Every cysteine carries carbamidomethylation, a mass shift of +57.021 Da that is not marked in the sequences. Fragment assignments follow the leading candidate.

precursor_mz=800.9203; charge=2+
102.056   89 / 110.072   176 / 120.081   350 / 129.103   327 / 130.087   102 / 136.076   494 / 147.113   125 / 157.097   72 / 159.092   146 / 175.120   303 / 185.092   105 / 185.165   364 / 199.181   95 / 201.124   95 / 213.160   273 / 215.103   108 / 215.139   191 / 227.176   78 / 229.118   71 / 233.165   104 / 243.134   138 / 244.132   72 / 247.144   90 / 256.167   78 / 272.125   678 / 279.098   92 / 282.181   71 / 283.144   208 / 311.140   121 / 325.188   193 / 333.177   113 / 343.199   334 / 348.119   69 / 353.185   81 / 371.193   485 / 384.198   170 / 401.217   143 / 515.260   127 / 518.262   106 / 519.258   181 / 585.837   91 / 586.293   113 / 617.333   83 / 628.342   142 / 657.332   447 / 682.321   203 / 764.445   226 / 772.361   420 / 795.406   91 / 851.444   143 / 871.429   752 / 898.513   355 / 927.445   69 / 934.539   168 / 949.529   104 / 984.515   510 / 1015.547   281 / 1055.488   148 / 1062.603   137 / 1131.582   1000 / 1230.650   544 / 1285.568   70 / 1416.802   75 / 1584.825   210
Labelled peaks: {"y1": 175.120, "y3": 401.217, "y4": 515.260, "y5": 586.293, "y6": 657.332, "y7": 772.361, "y8": 871.429, "y9": 984.515, "y10": 1131.582, "y11": 1230.650, "b2": 215.103, "b3": 272.125, "b4": 371.193, "b6": 617.333, "b10": 1015.547, "b4-18": 353.185, "a3": 244.132, "a4": 343.199, "GV-28 internal": 129.103, "GV internal": 157.097, "IV-28 internal": 185.165, "IV internal": 213.160, "VF internal": 247.144, "GVV internal": 256.167, "Imm-E": 102.056, "Imm-F": 120.081}
First choice: VDGVVFIVDAANPER
Confidence in the match: 0.99
Next best: n/a
Molecular formula: C71H113N19O23
Theoretical neutral mass: 1599.8257 Da
Precursor mass error: +0.2 ppm
Intensity explained: 60%
Protein match: ADP-ribosylation factor, putative (Tb05.26C7.80, Q57X54)
Protein positions: 88-102
Organism: Trypanosoma brucei
Precursor neutral mass: 1599.826 Da
Order taken from the database: V1-D2, P13-E14

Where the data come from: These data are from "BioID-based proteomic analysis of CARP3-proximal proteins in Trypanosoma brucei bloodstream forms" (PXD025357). The material is from Trypanosoma brucei. Sample conditions: material: cells; time: bloodstream form. Protein cleavage by trypsin. Which instrument? Q Exactive. The software merged each recognised isotope cluster into one peak at charge 1.